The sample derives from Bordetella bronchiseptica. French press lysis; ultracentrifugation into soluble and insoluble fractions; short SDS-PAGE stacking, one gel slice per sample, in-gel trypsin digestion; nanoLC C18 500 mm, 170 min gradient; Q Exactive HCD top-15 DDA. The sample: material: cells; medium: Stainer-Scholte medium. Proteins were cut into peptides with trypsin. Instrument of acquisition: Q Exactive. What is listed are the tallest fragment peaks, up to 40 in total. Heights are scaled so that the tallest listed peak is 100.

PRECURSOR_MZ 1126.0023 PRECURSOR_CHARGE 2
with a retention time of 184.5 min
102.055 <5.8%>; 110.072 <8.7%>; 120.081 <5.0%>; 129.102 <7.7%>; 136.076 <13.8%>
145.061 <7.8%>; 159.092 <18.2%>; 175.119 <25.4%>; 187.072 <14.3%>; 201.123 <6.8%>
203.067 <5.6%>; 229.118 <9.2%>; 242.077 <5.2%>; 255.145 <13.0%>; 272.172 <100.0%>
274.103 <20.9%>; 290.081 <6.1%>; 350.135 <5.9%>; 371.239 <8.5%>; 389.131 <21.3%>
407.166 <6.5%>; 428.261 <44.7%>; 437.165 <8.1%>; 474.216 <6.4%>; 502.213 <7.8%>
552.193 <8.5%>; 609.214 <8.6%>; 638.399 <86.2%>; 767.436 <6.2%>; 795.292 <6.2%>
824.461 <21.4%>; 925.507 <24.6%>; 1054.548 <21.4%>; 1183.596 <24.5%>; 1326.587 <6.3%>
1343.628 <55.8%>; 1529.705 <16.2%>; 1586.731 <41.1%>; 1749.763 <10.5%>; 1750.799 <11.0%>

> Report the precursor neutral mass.
2249.990 Da, obtained as 2 × (m/z − 1.00728).

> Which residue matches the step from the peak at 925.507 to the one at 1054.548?
Spacing 129.041 -> glutamate (E), residue mass 129.043.

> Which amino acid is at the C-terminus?
Arginine [R].

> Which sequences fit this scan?
IDSGEYGWC[+57.0215]EETGEPIGVPR, probability 99%

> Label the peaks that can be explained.
- imm(E), 102.055
- imm(Y), 136.076
- internal SG, 145.061
- imm(W), 159.092
- y1, 175.119
- internal GE, 187.072
- a2, 201.123
- internal DS, 203.067
- b2, 229.118
- y2-NH3, 255.145
- y2, 272.172
- internal SGE, 274.103
- internal C[+57.0215]E, 290.081
- internal GEY, 350.135
- y3, 371.239
- internal DSGE, 389.131
- y4, 428.261
- internal SGEY, 437.165
- a5, 474.216
- b5, 502.213
- y6, 638.399
- y7, 767.436
- y8, 824.461
- y9, 925.507
- y10, 1054.548
- y11, 1183.596
- y12-NH3, 1326.587
- y12, 1343.628
- y13, 1529.705
- y14, 1586.731

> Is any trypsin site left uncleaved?
No missed sites.